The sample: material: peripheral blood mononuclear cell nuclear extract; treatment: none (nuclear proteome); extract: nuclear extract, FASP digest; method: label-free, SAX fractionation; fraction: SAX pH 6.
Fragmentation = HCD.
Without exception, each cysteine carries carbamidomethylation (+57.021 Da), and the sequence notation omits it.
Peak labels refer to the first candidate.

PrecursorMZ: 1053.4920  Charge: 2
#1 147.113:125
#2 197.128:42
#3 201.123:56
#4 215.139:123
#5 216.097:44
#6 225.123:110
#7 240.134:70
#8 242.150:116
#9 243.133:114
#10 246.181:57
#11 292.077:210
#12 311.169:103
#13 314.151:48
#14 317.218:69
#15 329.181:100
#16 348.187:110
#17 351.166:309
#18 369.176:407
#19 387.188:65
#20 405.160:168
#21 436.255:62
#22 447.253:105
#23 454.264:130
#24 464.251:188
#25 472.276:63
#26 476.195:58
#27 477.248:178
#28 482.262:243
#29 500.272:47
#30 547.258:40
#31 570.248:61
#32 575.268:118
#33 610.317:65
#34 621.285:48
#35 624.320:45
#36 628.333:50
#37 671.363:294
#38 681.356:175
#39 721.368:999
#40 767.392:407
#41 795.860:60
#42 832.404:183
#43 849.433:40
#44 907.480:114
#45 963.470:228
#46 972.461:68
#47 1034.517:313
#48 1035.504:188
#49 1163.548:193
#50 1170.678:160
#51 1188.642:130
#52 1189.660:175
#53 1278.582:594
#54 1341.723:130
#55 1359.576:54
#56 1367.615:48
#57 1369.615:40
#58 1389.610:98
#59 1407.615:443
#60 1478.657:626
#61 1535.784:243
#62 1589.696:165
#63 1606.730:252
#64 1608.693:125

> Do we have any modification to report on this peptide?
No.

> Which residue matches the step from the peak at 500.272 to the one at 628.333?
The gap amounts to 128.061; the matching residue is glutamine (Q) at residue mass 128.059.

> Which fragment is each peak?
- 147.113: y1 +K
- 246.181: y2 +V
- 317.218: y3 +A
- 477.248: y4 +C
- 624.320: y5 +F
- 721.368: y6 +P
- 849.433: y7 +Q
- 963.470: y8 +N
- 1034.517: y9 +A
- 1163.548: y10 +E
- 1278.582: y11 +D
- 1407.615: y12 +E
- 1478.657: y13 +A
- 1606.730: y14 +Q
- 243.133: b2 +EL
- 387.188: b4 +GS
- 500.272: b5 +L
- 628.333: b6 +Q
- 832.404: y7-NH3
- 1389.610: y12-H2O
- 1589.696: y14-NH3
- 225.123: b2-H2O
- 369.176: b4-H2O
- 482.262: b5-H2O
- 610.317: b6-H2O
- 681.356: b7-H2O
- 1367.615: b13-H2O
- 215.139: a2
- 472.276: a5
- 201.123: internal-SL
- 242.150: internal-LQ
- 311.169: internal-SLQ-H2O
- 329.181: internal-SLQ
- 405.160: internal-PFC
- 476.195: internal-PFCA
- 575.268: internal-PFCAV

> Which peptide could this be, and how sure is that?
ELGSLQAEDEANQPFCAVK
Conf.: 0.99

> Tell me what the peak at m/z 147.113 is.
The peak at m/z 147.113 is the ion y1, which here means the last residue (K), charge 1+.